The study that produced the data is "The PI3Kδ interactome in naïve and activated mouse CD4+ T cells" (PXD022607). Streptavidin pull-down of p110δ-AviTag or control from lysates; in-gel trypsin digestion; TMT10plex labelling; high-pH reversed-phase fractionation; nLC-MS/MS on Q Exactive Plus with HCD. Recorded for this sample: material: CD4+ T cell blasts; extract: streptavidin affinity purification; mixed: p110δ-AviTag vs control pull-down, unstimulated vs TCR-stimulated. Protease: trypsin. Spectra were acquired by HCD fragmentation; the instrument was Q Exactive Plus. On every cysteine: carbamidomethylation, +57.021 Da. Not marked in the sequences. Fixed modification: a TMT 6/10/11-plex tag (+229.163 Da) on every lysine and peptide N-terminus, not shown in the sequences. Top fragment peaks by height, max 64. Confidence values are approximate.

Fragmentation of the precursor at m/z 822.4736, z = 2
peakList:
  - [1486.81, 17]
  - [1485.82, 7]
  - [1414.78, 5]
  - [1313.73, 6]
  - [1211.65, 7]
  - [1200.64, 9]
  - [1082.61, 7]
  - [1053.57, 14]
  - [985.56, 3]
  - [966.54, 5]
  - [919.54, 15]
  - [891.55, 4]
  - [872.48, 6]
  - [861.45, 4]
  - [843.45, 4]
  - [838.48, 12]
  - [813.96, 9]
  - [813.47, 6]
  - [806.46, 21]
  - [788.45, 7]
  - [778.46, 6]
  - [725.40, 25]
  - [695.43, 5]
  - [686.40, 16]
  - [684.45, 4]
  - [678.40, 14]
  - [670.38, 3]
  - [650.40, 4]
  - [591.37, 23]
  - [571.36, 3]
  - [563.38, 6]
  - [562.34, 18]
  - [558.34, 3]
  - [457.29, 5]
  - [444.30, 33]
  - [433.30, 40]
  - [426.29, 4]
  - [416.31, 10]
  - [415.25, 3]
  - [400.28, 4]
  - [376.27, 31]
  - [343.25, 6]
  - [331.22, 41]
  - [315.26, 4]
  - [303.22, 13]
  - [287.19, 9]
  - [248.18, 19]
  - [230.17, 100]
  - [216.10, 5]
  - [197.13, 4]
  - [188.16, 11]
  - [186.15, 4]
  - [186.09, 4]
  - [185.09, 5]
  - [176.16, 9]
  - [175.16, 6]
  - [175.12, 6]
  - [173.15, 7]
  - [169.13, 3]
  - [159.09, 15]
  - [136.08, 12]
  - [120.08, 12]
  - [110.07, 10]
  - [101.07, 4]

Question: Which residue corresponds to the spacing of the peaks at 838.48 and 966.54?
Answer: The match is glutamine (Q): gap 128.06, residue mass 128.06.

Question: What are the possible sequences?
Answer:
1) TLFSQLYEGK (0.99)

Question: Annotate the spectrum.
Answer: 101.07 [imm. Q]; 120.08 [imm. F]; 136.08 [imm. Y]; 216.10 [int. SQ]; 230.17 [intact tag]; 303.22 [a1]; 331.22 [b1]; 376.27 [y1]; 416.31 [a2]; 426.29 [b2-H2O]; 433.30 [y2]; 444.30 [b2]; 562.34 [y3]; 563.38 [a3]; 591.37 [b3]; 650.40 [a4]; 678.40 [b4]; 725.40 [y4]; 778.46 [a5]; 788.45 [b5-H2O]; 806.46 [b5]; 813.47 [precursor-H2O²⁺]; 813.96 [precursor-NH3²⁺]; 838.48 [y5]; 891.55 [a6]; 919.54 [b6]; 966.54 [y6]; 1053.57 [y7]; 1082.61 [b7]; 1200.64 [y8]; 1211.65 [b8]; 1313.73 [y9]

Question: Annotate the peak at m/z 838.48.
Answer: At m/z 838.48 the ion is y5, which denotes the last 5 residues (LYEGK), charge 1+.